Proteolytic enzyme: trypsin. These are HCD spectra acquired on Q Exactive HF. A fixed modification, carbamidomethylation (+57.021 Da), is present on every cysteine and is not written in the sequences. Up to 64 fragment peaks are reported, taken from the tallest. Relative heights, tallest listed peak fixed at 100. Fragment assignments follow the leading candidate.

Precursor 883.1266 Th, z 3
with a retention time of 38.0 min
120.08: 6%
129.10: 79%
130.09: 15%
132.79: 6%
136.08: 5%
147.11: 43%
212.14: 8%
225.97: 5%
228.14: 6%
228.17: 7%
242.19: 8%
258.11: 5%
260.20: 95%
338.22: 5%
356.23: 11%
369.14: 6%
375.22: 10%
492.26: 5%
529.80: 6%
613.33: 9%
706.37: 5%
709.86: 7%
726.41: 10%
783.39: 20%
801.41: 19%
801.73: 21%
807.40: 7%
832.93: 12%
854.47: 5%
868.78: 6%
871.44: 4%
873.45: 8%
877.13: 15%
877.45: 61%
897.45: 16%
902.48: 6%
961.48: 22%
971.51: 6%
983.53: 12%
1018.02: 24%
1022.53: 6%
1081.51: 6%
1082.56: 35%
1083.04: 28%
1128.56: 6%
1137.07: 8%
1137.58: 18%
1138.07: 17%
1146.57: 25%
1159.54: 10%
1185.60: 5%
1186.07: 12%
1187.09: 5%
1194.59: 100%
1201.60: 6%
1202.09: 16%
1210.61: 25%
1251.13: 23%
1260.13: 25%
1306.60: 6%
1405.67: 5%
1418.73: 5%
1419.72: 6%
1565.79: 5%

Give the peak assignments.
1194.59 = b21++, 260.20 = y2, 129.10 = y1-H2O, 877.45 = p-NH3+++, 147.11 = y1, 1082.56 = y19++, 1210.61 = y21++, 1146.57 = y20++, 1260.13 = y22++, 1018.02 = y18++, 1251.13 = b22++, 961.48 = y17++, 783.39 = y14++, 1137.58 = y20-H2O++, 1138.07 = y20-NH3++, 1202.09 = y21-NH3++, 897.45 = y16++, 877.13 = p-H2O+++, 130.09 = y1-NH3, 832.93 = y15++, 983.53 = b8, 1186.07 = b21-NH3++, 356.23 = b3, 375.22 = y3, 726.41 = b6, 613.33 = b5, 873.45 = b15++, 242.19 = y2-H2O, 1137.07 = b20++, 228.17 = b2, 807.40 = y21+++, 709.86 = y13++, 120.08 = imm(F), 971.51 = b17++, 1128.56 = b20-NH3++, 1201.60 = y21-H2O++, 228.14 = internal-VQ, 902.48 = y8, 529.80 = y9++, 1418.73 = y13, 492.26 = b8++, 1565.79 = y14, 258.11 = internal-QE, 854.47 = b7, 338.22 = b3-H2O, 706.37 = y6, 1185.60 = b21-H2O++

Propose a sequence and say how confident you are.
1. KVQQELQEVFGSSERPVTTEDLK: 0.99